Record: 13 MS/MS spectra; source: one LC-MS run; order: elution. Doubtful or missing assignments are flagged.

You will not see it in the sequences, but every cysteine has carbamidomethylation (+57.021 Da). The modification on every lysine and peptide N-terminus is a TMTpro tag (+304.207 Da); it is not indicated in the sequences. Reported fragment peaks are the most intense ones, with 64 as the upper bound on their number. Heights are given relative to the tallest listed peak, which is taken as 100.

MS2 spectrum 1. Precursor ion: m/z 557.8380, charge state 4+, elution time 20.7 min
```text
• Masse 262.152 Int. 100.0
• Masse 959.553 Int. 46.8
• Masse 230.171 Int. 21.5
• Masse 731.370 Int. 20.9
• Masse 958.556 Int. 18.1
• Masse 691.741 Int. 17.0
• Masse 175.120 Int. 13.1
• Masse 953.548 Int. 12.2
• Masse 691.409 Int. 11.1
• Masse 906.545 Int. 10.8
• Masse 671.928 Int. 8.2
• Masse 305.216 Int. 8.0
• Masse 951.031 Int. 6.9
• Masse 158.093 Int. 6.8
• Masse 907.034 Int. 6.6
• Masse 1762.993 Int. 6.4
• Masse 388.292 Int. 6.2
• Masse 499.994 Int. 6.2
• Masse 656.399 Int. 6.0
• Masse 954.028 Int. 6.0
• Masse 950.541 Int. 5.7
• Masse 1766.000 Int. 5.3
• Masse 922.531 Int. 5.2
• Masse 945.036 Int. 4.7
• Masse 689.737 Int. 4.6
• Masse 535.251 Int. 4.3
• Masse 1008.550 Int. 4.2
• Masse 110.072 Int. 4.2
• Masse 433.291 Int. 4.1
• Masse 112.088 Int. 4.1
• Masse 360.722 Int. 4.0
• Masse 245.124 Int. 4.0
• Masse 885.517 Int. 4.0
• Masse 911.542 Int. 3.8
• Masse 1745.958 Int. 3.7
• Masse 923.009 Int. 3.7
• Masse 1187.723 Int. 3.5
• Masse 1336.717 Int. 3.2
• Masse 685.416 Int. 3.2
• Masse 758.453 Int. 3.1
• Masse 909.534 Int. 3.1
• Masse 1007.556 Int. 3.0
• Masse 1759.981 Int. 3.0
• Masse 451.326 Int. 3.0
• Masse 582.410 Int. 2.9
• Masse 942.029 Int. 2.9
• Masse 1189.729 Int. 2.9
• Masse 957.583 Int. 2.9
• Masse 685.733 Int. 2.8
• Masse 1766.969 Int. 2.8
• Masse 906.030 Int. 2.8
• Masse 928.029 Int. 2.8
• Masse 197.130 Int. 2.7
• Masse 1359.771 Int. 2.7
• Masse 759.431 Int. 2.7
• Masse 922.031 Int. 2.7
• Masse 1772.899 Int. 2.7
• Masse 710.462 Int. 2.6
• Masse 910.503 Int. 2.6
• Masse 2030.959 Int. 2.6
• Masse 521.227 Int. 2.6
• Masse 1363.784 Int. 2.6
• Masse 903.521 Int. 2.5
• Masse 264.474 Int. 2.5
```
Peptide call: KQAEKPVASDSR 0.90
Precursor mass error: +5.5 ppm | Organism: Mus musculus
Ions assigned:
mz,ion
112.088,imm. R-17
158.093,y1-17
175.120,y1
245.124,y2-17
262.152,y2
305.216,tag ion
433.291,b2^2+
499.994,b5^3+
535.251,y5
656.399,b10^3+
685.416,b11^3+
731.370,y7

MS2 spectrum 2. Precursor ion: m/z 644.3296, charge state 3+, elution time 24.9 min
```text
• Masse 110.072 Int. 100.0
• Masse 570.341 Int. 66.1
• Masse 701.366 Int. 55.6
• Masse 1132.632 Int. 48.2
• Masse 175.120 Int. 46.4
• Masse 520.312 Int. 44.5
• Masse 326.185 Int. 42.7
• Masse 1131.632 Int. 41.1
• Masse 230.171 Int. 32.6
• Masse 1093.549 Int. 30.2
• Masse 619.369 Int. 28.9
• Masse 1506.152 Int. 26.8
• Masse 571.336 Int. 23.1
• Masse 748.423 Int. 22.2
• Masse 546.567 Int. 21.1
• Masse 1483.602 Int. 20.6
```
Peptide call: GGTVETEDHMGGIPAR 0.90
Precursor mass error: +6.8 ppm | Organism: Mus musculus
Ions assigned:
mz,ion
110.072,imm. H
175.120,y1
326.185,y3-17
520.312,b3
570.341,y6
619.369,b4
701.366,y7
748.423,b5
1093.549,b8

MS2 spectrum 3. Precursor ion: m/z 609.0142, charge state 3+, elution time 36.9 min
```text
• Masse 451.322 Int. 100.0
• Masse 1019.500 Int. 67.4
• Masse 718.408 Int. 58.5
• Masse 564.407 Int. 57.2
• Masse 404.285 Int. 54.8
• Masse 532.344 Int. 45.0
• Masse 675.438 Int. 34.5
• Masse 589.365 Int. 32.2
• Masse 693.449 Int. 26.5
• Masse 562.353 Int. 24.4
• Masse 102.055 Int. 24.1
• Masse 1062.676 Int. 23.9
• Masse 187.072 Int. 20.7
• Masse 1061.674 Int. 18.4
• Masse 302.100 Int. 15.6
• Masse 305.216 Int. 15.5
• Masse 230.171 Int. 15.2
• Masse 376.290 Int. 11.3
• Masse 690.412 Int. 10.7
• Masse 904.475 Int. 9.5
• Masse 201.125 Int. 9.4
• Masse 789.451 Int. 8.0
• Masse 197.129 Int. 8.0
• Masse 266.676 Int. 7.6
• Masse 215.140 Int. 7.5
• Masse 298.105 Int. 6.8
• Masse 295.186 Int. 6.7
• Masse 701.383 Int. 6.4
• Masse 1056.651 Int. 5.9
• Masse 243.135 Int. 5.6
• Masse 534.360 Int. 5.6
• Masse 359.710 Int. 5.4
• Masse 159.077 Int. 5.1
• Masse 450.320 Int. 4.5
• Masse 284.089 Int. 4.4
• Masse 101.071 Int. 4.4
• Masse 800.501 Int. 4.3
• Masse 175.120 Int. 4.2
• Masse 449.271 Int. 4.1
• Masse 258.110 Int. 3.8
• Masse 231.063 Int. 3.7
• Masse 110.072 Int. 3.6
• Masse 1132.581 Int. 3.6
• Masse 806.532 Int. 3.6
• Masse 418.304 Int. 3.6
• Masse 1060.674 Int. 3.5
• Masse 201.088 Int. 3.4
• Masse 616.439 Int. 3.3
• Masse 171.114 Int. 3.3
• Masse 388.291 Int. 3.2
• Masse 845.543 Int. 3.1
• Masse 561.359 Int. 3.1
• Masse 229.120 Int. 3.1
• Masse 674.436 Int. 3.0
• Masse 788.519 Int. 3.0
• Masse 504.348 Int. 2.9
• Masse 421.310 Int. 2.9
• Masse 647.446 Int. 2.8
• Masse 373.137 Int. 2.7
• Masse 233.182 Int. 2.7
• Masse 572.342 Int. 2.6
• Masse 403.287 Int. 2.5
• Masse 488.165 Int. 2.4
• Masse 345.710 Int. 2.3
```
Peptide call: VQGEADDLEIK 0.99
Precursor mass error: +4.5 ppm | Organism: Mus musculus
Ions assigned:
mz,ion
101.071,imm. Q
102.055,imm. E
159.077,internal-GE-28
187.072,internal-GE
201.088,internal-EA
201.125,internal-DL-28
215.140,internal-LE-28
229.120,internal-DL
231.063,internal-DD
243.135,internal-LE
258.110,internal-GEA
302.100,internal-ADD
305.216,tag ion
373.137,internal-GEAD
376.290,a1
404.285,b1
451.322,y1
504.348,a2
532.344,b2
564.407,y2
572.342,b3-17
589.365,b3
675.438,y3-18
690.412,a4
693.449,y3
701.383,b4-17
718.408,b4
788.519,y4-18
789.451,b5
806.532,y4
904.475,b6
1019.500,b7
1132.581,b8

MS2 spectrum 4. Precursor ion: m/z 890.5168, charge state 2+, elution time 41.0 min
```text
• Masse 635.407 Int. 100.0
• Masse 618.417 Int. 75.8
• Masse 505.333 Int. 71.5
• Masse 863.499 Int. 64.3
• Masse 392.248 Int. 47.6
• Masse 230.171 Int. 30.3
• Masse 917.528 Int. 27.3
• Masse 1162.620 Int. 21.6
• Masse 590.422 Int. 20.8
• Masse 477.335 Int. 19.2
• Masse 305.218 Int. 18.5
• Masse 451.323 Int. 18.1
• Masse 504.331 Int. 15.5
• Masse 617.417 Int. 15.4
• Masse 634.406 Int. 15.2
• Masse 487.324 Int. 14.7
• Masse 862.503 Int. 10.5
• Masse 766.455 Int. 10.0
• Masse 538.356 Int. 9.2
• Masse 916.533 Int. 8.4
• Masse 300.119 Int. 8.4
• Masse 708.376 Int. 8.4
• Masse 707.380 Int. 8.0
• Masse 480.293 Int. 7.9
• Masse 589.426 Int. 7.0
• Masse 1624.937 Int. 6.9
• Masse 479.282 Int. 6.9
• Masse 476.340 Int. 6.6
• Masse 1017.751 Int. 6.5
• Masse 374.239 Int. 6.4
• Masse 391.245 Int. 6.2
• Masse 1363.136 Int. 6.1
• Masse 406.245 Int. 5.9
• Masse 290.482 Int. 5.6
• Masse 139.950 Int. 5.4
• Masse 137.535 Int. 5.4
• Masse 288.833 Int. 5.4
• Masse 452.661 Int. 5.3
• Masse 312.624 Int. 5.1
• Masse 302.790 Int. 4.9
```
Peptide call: SLLPSDPMPSK 0.99
Precursor mass error: +5.2 ppm | Organism: Mus musculus
Ions assigned:
mz,ion
300.119,internal-PSD
305.218,tag ion
392.248,b1
451.323,y1
477.335,a2
487.324,b2-18
505.333,b2
538.356,y2
590.422,a3
618.417,b3
635.407,y3
766.455,y4
863.499,y5
917.528,b6
1162.620,y8

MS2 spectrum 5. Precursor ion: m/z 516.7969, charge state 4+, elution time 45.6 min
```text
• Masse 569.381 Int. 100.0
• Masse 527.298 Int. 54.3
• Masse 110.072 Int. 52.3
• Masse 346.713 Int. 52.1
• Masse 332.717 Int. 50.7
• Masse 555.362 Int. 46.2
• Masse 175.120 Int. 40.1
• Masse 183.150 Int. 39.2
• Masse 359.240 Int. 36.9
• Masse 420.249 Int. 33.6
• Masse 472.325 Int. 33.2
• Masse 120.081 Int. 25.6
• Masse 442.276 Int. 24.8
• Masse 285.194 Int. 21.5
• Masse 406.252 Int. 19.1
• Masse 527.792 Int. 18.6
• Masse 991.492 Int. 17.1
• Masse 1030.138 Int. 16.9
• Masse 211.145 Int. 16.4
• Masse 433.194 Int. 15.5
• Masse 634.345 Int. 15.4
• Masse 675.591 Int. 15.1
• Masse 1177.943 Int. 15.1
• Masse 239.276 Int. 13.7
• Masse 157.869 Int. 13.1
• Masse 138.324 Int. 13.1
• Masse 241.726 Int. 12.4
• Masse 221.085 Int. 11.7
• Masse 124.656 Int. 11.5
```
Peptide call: HLHFVDVDDLPIIAR 0.99
Precursor mass error: +4.7 ppm | Organism: Mus musculus
Ions assigned:
mz,ion
110.072,imm. H
120.081,imm. F
175.120,y1
183.150,internal-LP-28
211.145,internal-LP
285.194,y5^2+
346.713,b3^2+
359.240,y3
420.249,b4^2+
442.276,b1
472.325,y4
527.298,b6^2+
555.362,b2
569.381,y5
634.345,b8^2+

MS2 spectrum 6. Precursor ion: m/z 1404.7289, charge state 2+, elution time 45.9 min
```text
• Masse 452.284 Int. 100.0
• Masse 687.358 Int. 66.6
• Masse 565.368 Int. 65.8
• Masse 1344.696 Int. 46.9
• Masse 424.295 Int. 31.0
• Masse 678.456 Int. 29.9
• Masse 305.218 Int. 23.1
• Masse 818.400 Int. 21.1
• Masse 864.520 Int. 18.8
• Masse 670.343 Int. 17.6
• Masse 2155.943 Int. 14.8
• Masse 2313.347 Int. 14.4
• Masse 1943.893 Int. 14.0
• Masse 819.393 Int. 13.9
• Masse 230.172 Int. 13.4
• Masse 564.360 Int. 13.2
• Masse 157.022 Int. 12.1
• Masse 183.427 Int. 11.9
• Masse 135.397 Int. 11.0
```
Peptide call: FIIGESQAGEQPTQTVMPGQVMR 0.90
Precursor mass error: +5.8 ppm | Organism: Mus musculus
Ions assigned:
mz,ion
305.218,tag ion
424.295,a1
452.284,b1
565.368,b2
670.343,y6-17
678.456,b3
687.358,y6
818.400,y7
864.520,b5
1344.696,y12

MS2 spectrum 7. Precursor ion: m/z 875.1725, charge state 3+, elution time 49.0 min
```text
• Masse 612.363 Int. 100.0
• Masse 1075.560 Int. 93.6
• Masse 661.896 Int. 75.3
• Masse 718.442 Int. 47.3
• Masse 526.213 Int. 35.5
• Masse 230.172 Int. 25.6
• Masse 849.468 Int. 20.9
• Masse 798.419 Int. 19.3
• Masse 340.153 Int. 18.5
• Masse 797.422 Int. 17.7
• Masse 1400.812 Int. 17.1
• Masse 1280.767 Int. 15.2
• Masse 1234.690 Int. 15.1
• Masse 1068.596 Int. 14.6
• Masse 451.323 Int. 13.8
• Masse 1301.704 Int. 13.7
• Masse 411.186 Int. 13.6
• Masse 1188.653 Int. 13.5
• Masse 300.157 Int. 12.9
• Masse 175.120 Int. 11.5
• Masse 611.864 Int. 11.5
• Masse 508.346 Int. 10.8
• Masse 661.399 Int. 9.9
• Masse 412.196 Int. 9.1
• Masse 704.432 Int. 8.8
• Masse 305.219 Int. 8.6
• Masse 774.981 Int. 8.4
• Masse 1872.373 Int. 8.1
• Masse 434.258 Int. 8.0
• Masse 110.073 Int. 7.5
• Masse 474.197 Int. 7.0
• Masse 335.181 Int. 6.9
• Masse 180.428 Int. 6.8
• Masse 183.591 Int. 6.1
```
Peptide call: EKLEDVLIPEQQFTLGR 0.90
Precursor mass error: +3.0 ppm | Organism: Mus musculus
Ions assigned:
mz,ion
175.120,y1
434.258,b1
612.363,b5^2+
661.896,b6^2+
718.442,b7^2+
774.981,b8^2+
849.468,y7
1075.560,y9
1188.653,y10
1400.812,y12

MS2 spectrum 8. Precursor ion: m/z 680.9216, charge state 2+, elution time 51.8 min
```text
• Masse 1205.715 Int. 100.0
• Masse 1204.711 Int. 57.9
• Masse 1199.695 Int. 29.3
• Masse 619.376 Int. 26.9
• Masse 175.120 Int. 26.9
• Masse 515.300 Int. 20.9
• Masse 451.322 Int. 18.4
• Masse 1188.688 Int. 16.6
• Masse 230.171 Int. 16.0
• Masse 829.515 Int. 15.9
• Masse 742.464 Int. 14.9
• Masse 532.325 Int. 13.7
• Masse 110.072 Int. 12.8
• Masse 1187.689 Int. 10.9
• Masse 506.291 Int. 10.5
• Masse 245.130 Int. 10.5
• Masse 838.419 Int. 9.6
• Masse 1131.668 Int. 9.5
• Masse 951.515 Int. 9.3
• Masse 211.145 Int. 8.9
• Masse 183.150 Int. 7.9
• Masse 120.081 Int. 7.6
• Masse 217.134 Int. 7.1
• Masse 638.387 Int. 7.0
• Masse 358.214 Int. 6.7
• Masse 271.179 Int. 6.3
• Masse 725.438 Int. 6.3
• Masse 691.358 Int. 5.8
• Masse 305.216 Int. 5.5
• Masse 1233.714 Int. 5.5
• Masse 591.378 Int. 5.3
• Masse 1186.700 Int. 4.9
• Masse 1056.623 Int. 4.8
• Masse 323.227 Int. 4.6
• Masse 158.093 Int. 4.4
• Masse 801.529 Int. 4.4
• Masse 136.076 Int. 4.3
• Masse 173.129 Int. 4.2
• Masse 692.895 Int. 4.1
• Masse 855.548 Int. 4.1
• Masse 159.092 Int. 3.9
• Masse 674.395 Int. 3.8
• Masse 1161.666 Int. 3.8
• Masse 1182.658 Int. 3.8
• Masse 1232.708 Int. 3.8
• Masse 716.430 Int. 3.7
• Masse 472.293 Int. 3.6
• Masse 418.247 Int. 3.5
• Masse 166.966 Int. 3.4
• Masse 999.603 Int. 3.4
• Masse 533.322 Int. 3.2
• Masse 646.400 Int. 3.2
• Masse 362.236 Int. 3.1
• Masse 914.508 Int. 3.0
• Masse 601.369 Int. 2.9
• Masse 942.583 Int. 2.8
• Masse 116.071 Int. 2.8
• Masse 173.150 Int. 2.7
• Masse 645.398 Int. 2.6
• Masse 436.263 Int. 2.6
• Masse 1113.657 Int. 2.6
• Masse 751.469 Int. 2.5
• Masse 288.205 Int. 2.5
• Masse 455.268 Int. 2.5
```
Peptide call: GGSLPLPFLR 0.99
Precursor mass error: +6.4 ppm | Organism: Mus musculus
Ions assigned:
mz,ion
120.081,imm. F
158.093,y1-17
175.120,y1
271.179,y2-17
288.205,y2
305.216,tag ion
358.214,internal-LPF
362.236,b1
418.247,y3-17
455.268,internal-PLPF
506.291,b3
515.300,y4-17
532.325,y4
591.378,a4
601.369,b4-18
619.376,b4
716.430,b5
725.438,y6-17
742.464,y6
829.515,b6
855.548,y7
942.583,y8
999.603,y9

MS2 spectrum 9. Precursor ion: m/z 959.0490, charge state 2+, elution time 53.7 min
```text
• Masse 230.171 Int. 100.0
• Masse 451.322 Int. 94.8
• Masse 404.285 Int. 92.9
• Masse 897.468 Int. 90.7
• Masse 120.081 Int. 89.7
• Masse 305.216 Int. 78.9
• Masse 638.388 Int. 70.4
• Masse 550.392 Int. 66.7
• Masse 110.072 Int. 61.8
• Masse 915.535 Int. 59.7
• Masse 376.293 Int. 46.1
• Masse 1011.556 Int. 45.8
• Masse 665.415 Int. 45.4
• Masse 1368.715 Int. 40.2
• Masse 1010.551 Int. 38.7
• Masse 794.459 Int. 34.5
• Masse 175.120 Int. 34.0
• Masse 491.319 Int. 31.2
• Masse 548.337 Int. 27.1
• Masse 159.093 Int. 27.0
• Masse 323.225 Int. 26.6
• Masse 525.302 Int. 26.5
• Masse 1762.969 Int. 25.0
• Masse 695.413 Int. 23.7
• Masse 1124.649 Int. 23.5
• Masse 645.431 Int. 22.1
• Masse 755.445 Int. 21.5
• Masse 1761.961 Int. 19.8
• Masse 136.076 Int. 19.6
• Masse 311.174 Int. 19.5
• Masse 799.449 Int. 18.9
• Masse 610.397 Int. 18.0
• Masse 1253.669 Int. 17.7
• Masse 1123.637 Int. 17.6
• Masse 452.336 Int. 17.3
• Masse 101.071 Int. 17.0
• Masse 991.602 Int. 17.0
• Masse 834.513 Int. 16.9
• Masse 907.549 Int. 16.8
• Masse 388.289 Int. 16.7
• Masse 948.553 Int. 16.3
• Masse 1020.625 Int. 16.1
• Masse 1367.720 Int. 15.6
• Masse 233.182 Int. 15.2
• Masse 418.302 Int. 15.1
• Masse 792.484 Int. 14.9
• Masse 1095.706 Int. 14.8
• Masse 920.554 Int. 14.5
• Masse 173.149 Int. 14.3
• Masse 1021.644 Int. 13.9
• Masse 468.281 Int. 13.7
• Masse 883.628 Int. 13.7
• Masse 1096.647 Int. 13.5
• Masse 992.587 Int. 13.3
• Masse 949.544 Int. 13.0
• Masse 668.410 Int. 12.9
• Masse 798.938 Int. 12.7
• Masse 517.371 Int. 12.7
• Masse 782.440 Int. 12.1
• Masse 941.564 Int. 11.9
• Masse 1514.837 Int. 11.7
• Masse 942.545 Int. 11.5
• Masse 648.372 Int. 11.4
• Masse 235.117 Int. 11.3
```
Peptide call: VSGFSDLIEDVK 0.99
Precursor mass error: +4.3 ppm | Organism: Mus musculus
Ions assigned:
mz,ion
120.081,imm. F
305.216,tag ion
376.293,a1
404.285,b1
451.322,y1
491.319,b2
548.337,b3
550.392,y2
665.415,y3
695.413,b4
782.440,b5
794.459,y4
897.468,b6
907.549,y5
1010.551,b7
1011.556,b7 isotope
1020.625,y6
1123.637,b8
1124.649,b8 isotope
1367.720,b10

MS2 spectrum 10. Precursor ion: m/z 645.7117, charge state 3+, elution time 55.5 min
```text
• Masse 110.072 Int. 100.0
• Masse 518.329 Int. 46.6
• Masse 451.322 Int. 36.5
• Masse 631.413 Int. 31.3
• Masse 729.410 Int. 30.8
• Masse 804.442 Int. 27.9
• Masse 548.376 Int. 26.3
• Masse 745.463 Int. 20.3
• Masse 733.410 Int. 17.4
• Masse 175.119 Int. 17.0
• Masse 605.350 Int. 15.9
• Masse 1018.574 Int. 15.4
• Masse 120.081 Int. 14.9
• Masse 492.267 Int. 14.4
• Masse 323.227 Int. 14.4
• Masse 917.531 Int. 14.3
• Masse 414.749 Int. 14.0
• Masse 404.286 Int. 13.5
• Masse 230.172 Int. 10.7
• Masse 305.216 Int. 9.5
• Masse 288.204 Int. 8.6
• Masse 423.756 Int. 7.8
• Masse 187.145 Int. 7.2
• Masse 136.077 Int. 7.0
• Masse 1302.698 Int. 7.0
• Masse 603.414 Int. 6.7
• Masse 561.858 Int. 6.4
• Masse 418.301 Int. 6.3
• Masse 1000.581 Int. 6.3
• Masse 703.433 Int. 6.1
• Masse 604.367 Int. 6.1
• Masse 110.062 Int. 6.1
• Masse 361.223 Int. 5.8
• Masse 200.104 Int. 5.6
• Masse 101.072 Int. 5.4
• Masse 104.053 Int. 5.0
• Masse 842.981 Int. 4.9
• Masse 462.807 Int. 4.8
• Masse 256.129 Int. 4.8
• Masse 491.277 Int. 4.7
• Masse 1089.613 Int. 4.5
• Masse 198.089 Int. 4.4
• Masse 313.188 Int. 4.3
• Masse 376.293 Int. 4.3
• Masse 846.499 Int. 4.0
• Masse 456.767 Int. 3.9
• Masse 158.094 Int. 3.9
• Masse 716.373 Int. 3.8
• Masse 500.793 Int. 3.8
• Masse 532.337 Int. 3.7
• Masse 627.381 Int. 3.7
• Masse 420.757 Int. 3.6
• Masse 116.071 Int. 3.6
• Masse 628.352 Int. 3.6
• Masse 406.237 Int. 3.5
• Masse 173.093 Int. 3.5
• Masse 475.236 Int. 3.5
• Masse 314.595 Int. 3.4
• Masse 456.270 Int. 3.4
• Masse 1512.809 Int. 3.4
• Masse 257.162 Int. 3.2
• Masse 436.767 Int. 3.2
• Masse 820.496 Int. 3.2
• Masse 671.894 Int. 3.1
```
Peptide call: VNINTATLAQLMSVR 0.90
Precursor mass error: +9.8 ppm | Organism: Mus musculus
Ions assigned:
mz,ion
101.072,imm. Q
104.053,imm. M
158.094,y1-17
173.093,internal-TA
175.119,y1
200.104,internal-AQ
257.162,y2-17
305.216,tag ion
313.188,internal-LAQ
361.223,y3
376.293,a1
404.286,b1
475.236,y4-17
492.267,y4
500.793,y9-18^2+
518.329,b2
603.414,a3
605.350,y5
631.413,b3
716.373,y6-17
733.410,y6
745.463,b4
804.442,y7
846.499,b5
917.531,b6
1000.581,b7-18
1018.574,b7
1089.613,y10

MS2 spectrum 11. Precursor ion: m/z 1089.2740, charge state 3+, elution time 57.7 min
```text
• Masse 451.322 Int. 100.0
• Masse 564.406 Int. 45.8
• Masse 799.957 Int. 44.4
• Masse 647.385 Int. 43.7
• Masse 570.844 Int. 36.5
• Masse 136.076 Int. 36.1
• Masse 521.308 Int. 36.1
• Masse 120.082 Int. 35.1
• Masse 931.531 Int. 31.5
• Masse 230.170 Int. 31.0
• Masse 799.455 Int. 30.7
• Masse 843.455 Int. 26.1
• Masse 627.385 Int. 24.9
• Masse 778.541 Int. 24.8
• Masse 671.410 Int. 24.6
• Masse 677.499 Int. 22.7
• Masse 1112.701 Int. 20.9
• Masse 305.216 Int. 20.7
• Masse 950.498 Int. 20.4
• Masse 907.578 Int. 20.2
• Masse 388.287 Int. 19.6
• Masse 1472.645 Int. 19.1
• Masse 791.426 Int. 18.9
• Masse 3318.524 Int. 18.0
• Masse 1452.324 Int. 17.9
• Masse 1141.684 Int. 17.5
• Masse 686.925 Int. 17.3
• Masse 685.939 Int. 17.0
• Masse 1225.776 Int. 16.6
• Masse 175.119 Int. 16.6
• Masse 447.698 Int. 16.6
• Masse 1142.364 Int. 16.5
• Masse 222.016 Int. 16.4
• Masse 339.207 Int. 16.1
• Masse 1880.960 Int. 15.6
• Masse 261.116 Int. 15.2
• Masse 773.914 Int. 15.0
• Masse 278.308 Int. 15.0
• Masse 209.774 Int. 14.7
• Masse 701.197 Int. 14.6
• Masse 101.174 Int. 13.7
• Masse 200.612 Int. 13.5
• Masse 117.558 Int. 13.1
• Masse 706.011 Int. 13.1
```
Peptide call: RGEPPLSVLTQDSMTVEDVETLIK 0.90
Precursor mass error: +7.0 ppm | Organism: Mus musculus
Ions assigned:
mz,ion
305.216,tag ion
451.322,y1
521.308,b7^2+
564.406,y2
570.844,b8^2+
627.385,b9^2+
647.385,b3
677.499,y3
778.541,y4
799.455,b12^2+
799.957,b12^2+ isotope
907.578,y5
950.498,b15-17^2+

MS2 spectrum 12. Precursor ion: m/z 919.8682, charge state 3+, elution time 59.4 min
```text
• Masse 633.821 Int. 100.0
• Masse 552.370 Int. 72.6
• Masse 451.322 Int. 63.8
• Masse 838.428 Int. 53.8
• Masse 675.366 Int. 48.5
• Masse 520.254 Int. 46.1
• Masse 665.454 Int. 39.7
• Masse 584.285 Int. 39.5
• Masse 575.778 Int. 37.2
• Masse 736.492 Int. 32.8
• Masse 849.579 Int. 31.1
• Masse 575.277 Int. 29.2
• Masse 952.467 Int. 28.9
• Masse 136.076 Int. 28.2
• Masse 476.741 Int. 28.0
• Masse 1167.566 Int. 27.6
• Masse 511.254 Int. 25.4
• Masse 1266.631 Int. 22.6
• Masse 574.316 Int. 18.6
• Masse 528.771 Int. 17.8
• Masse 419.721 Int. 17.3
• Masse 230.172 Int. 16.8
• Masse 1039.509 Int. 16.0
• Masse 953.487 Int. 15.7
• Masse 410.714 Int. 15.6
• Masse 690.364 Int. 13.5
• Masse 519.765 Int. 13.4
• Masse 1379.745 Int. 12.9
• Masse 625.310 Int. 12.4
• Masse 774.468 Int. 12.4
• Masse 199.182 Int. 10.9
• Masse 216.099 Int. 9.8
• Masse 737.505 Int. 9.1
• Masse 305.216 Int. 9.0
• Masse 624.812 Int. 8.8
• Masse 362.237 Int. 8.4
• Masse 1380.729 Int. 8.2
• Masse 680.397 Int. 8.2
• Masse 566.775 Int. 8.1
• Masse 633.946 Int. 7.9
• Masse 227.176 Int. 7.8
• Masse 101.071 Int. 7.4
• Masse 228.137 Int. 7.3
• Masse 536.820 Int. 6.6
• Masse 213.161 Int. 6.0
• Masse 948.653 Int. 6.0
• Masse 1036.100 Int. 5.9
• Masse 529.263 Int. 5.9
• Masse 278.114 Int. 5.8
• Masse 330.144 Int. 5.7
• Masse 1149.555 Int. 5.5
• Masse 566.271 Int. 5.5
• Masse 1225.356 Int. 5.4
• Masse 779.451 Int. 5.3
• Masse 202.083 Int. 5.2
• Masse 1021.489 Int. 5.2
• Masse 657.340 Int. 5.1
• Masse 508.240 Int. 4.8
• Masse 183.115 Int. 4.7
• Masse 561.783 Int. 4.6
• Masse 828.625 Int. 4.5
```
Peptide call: GPDTYNSQVLIESTVIALTK 0.90
Precursor mass error: +13.4 ppm | Organism: Mus musculus
Ions assigned:
mz,ion
101.071,imm. Q
136.076,imm. Y
199.182,internal-LI-28
202.083,internal-NS
213.161,internal-VL
216.099,internal-SQ
227.176,internal-LI
228.137,internal-QV
278.114,internal-YN
305.216,tag ion
330.144,internal-NSQ
362.237,b1
451.322,y1
552.370,y2
574.316,b3
665.454,y3
675.366,b4
736.492,y4
838.428,b5
849.579,y5
948.653,y6
952.467,b6
1021.489,b7-18
1039.509,b7
1149.555,b8-18
1167.566,b8
1266.631,b9

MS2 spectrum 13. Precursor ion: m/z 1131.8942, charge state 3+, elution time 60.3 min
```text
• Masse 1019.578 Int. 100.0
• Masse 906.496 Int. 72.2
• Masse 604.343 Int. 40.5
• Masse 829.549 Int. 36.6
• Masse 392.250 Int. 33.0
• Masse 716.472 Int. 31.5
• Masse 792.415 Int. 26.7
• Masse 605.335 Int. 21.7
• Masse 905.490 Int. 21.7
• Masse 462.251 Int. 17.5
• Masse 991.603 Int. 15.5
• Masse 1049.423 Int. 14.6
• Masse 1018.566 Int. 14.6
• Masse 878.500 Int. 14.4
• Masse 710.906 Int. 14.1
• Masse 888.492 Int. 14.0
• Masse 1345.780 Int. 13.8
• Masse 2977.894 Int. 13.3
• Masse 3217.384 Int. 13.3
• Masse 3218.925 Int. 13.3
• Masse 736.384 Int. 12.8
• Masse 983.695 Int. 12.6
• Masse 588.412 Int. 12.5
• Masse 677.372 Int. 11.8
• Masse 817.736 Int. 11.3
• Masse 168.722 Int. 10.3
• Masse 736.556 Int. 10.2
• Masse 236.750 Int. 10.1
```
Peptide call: AVLAGIYNTTELVMMQDSSPDFEDTWR 0.60
Ions assigned:
mz,ion
462.251,y3
588.412,b3
716.472,b5
829.549,b6

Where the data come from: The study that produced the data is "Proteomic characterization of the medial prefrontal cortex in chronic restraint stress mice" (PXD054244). The sample was taken from Mus musculus. Sample details: material: medial prefrontal cortex. Proteins were proteolysed with trypsin. Analysis was carried out on Orbitrap Fusion Lumos.